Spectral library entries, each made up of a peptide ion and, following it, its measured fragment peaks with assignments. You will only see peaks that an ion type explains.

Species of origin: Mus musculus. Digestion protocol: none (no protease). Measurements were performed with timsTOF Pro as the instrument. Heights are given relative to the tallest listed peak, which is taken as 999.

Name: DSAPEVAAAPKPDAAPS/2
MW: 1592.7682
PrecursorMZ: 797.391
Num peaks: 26
256.091 28 b3-H2O
274.142 30 y3
326.170 103 int(PEV)
468.242 66 int(PEVAA)
482.190 58 b5-H2O
500.196 58 b5
509.268 77 int(PKPDA)
557.254 136 y6
571.268 78 a6
580.303 416 int(PKPDAA)
599.265 120 b6
651.834 29 y14-H2O++
652.312 55 b14-NH3++
670.291 251 b7
696.346 111 b15++
713.339 53 a8
741.336 211 b8
782.403 698 y8
812.374 243 b9
853.434 484 y9
924.474 415 y10
1094.569 118 y12
1223.623 52 y13
1249.592 27 b13
1320.650 999 b14
1391.677 354 b15
Confidence: near certain, 99%